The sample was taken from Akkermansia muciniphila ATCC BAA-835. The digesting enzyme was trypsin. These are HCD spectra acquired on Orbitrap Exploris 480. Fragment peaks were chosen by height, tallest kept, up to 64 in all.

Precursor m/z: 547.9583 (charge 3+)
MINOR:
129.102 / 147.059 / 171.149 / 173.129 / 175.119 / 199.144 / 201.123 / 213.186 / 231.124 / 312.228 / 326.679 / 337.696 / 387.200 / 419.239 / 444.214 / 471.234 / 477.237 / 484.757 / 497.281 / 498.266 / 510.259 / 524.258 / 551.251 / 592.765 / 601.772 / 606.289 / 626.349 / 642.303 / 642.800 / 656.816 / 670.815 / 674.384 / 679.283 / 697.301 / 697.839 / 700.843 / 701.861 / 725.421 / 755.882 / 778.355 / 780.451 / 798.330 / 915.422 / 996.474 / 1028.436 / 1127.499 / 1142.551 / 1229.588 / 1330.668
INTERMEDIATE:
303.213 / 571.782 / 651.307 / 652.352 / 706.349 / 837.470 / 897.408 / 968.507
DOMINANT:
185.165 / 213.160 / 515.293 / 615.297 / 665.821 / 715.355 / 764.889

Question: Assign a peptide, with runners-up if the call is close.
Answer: IVVTSC[Propionamide]MGKHPDRK
Estimated probability: 0.90

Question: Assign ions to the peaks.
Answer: 715.355 = y12²⁺, 665.821 = y11²⁺, 185.165 = a2, 213.160 = b2, 515.293 = y4, 615.297 = y10²⁺, 764.889 = y13²⁺, 652.352 = y5, 837.470 = y7, 706.349 = y12-H2O²⁺, 571.782 = y9²⁺, 303.213 = y2, 968.507 = y8, 656.816 = y11-H2O²⁺, 477.237 = y12³⁺, 1229.588 = y10, 201.123 = int VT, 171.149 = int VV-CO, 173.129 = int VT-CO, 1142.551 = y9, 780.451 = y6, 312.228 = b3, 606.289 = y10-H2O²⁺, 199.144 = int VV, 484.757 = y8²⁺, 129.102 = y1-H2O, 444.214 = y11³⁺, 510.259 = y13³⁺, 755.882 = y13-H2O²⁺, 419.239 = y7²⁺, 497.281 = y4-H2O, 326.679 = y5²⁺, 498.266 = y4-NH3